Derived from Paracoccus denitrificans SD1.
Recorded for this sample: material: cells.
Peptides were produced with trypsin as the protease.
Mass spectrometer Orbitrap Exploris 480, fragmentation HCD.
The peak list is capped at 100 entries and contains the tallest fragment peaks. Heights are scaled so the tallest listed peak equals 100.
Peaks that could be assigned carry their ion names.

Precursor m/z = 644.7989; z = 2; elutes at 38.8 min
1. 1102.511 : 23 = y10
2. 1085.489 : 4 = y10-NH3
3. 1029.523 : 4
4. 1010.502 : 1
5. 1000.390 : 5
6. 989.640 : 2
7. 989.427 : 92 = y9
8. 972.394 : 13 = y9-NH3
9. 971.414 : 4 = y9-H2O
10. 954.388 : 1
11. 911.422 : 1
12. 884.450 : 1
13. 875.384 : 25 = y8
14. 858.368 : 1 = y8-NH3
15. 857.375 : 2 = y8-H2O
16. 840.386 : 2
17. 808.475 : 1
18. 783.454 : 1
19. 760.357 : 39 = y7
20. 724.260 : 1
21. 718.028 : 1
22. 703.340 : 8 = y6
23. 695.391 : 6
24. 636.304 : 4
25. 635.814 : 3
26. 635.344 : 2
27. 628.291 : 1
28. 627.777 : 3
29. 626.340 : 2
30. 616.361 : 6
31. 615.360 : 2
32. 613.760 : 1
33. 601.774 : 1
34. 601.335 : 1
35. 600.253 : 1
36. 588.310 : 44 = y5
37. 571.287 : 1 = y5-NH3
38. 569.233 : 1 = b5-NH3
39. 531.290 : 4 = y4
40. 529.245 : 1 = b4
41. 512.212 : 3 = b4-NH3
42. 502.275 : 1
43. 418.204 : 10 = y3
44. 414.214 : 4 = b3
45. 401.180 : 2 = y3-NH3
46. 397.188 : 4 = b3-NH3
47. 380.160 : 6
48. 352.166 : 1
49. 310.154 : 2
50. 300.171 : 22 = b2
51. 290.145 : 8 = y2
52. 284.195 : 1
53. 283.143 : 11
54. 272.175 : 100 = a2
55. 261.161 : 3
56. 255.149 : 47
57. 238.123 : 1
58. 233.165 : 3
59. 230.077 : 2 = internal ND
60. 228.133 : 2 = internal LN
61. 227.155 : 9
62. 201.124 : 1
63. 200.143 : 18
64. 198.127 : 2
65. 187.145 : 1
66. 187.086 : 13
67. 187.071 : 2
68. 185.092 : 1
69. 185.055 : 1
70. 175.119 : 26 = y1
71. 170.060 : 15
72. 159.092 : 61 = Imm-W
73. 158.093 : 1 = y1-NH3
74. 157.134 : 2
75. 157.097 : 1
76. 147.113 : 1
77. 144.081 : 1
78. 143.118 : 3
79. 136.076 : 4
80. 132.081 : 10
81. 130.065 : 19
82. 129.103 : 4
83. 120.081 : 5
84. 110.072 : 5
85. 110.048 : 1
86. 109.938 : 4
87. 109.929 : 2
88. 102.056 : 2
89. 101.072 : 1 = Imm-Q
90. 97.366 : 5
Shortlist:
1. WLNDGDGLQDR [99%]
PTMs: none
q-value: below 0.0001
Protein match: Methionine--tRNA ligase (metG, A1B3P3)
Residues: 221-231
Order not fixed by the main ion series: none